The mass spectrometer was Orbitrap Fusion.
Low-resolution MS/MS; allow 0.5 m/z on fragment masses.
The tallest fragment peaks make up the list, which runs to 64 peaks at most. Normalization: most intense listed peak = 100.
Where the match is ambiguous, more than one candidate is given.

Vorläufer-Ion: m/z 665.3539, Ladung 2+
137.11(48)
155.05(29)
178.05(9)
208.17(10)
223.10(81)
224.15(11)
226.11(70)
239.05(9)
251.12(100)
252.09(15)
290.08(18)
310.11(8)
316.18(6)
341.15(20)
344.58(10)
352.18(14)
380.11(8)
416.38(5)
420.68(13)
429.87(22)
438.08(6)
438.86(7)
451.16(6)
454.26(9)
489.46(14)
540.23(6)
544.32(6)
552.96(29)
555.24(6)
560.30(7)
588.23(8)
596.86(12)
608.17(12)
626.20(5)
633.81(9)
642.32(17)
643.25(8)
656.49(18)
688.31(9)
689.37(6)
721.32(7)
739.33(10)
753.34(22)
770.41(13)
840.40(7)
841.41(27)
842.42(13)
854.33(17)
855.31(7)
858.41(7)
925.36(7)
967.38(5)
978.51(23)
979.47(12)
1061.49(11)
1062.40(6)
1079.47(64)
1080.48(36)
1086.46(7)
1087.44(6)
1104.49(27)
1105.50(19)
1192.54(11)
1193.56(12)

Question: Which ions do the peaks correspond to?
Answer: 155.05: y_1, 226.11: y_2, 341.15: y_3, 454.26: y_4, 555.24: y_5, 642.32: y_6, 770.41: y_7, 841.41: y_8, 978.51: y_9, 1079.47: y_10, 540.23: y_10 2+, 1192.54: y_11, 596.86: y_11 2+, 251.12: b_2, 352.18: b_3, 560.30: b_5, 688.31: b_6, 438.86: b_8 2+, 1104.49: b_10, 552.96: b_10 2+, 137.11: y_1-H2O, 208.17: y_2-H2O, 753.34: y_7-NH3, 1061.49: y_10-H2O, 858.41: b_8-H2O, 1086.46: b_10-H2O, 223.10: a_2, 656.49: precursor-H2O 2+, 643.25: y_6 M+1, 842.42: y_8 M+1, 979.47: y_9 M+1, 1080.48: y_10 M+1, 1105.50: b_10 M+1

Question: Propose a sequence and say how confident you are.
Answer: HLTHAQSTLDAK[+8.0142] [99%]

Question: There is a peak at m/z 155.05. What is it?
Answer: The ion y_1 accounts for m/z 155.05: the last residue (K), charge 1+.

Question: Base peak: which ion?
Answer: Assignment for m/z 251.12: b_2, i.e. the first 2 residues (HL), charge 1+.

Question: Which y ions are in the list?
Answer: y1, y2, y3, y4, y5, y6, y7, y8, y9, y10 and y11.

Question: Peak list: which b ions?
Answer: b2, b3, b5, b6, b8 and b10.